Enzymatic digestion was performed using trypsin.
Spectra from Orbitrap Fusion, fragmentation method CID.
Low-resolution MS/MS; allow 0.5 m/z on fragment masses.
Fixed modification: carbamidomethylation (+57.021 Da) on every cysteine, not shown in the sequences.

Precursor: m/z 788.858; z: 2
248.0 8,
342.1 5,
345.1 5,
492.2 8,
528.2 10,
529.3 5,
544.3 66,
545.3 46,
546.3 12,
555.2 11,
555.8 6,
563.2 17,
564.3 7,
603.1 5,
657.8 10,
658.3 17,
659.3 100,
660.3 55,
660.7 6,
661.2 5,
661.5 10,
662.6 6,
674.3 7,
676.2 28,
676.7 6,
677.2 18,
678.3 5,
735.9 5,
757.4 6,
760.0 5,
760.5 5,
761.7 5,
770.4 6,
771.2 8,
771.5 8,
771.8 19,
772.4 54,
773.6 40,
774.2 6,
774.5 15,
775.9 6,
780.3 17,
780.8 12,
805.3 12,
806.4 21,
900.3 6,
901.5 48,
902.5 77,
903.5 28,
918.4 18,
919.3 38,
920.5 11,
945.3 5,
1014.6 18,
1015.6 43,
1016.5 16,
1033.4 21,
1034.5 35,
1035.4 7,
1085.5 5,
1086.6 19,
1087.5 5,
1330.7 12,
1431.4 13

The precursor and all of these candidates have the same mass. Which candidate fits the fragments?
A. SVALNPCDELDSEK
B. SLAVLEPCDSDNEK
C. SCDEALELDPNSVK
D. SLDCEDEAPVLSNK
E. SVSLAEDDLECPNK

Answer: C
Matching b and y ions: 2 for A, 0 for B, 13 for C, 2 for D and 1 for E.

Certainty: firm
Matched peaks: 544.3 [y5], 659.3 [y6], 772.4 [y7], 901.5 [y8], 1014.6 [y9], 1085.5 [y10], 248.0 [b2], 492.2 [b4], 563.2 [b5], 676.2 [b6], 805.3 [b7], 918.4 [b8], 1033.4 [b9], 345.1 [b3-H2O], 658.3 [b6-H2O], 900.3 [b8-H2O], 780.8 [prec-NH3++], 564.3 [b5 13C], 660.3 [y6 13C]